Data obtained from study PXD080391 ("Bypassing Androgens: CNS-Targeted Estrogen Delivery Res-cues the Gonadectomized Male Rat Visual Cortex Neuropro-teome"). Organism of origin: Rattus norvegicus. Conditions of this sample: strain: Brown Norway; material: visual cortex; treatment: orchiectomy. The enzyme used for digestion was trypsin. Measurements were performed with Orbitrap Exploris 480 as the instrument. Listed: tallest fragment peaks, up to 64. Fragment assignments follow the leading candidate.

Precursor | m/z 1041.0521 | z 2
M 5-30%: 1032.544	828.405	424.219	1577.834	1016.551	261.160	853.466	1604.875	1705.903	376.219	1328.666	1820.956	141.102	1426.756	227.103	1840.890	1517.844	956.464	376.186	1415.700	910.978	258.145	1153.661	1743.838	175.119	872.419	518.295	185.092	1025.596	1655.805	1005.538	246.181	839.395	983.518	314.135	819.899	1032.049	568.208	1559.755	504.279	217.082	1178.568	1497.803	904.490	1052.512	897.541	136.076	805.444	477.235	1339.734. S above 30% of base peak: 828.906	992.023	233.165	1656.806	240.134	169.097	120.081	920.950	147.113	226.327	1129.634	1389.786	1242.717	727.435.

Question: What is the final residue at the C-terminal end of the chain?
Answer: Lysine, K.

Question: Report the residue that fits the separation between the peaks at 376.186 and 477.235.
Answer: The gap equals 101.049 and corresponds to threonine (T), which has a residue mass of 101.048.

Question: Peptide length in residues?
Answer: Peptide length = 17 residues.

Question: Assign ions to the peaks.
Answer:
| m/z | ion |
|---|---|
| 147.11 | y1 |
| 376.22 | y3 |
| 504.28 | y4 |
| 1016.55 | y8 |
| 1129.63 | y9 |
| 1242.72 | y10 |
| 1389.79 | y11 |
| 1517.84 | y12 |
| 1604.88 | y13 |
| 1820.96 | y15 |
| 910.98 | y15 2+ |
| 261.16 | b2 |
| 376.19 | b3 |
| 477.24 | b4 |
| 839.40 | b7 |
| 1577.83 | b13 |
| 1705.90 | b14 |
| 258.15 | y2-NH3 |
| 233.17 | a2 |
| 1032.05 | parent-H2O 2+ |
| 1032.54 | parent-NH3 2+ |
| 120.08 | imm F |

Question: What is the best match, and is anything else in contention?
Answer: FIDTSQFILNRLEQTQK (prob. 0.99)

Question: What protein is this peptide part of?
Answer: Mitochondrial import inner membrane translocase subunit Tim8 A (Timm8a, Q9WVA1), residues 70 to 86.

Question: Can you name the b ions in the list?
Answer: b2, b3, b4, b7, b13 and b14.

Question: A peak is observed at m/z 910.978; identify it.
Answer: Peak m/z 910.978 -> y15 2+: the last 15 residues (DTSQFILNRLEQTQK), charge 2+.

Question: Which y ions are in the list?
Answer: y1, y3, y4, y8, y9, y10, y11, y12, y13 and y15.